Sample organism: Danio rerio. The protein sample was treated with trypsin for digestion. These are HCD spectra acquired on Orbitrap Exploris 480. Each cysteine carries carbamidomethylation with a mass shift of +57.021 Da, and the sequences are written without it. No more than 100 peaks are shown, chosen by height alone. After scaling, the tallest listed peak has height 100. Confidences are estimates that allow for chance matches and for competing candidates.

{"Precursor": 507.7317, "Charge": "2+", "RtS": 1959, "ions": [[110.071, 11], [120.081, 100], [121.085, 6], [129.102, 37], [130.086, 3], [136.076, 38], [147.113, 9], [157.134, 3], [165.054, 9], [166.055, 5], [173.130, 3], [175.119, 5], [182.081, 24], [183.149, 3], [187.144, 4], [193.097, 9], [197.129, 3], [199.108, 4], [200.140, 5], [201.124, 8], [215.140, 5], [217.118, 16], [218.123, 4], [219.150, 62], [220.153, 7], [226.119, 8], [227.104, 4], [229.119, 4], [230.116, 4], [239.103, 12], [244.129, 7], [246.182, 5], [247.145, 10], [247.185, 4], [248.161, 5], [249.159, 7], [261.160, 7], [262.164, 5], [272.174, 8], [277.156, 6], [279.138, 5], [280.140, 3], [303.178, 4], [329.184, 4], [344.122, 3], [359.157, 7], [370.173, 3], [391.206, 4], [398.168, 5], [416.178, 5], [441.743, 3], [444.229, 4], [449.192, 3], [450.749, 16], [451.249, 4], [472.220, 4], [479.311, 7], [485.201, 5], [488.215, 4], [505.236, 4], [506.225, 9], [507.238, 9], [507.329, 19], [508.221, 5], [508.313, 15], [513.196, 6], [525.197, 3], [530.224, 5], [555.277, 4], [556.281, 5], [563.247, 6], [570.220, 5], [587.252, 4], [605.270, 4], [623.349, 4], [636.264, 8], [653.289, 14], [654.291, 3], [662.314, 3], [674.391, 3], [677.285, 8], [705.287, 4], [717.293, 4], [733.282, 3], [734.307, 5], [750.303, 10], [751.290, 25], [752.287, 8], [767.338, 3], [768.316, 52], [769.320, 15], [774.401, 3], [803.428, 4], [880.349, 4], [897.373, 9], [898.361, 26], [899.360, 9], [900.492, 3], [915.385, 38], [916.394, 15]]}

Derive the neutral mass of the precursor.
1013.449 Da, from (m/z − 1.00728) × 2.

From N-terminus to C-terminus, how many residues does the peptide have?
Length: 9 residues.

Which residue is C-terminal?
Tyrosine, written Y.

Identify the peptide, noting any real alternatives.
- VFDKDGNGY | 0.99

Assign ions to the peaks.
182.081	y1 +Y
239.103	y2 +G
525.197	y5 +DGN
653.289	y6 +K
768.316	y7 +D
915.385	y8 +F
247.145	b2 +VF
662.314	b6
636.264	y6-NH3
750.303	y7-H2O
751.290	y7-NH3
897.373	y8-H2O
898.361	y8-NH3
449.192	y8-H2O 2+
219.150	a2
244.129	internal DK
344.122	internal DGNG
359.157	internal DKD
416.178	internal DKDG
506.225	internal FDKD
120.081	imm. F
136.076	imm. Y
121.085	imm. F isotope
220.153	a2 isotope
654.291	y6 isotope
752.287	y7-NH3 isotope
769.320	y7 isotope
899.360	y8-NH3 isotope
916.394	y8 isotope

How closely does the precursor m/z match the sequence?
With a calculated m/z of 507.7300, the error comes to +3.4 ppm.

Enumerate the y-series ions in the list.
y1, y2, y5, y6, y7 and y8.

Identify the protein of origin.
Calmodulin (calm1a, Q6PI52), residues 92 to 100.

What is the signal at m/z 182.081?
The signal at m/z 182.081 is annotated y1: the last residue (Y), charge 1+.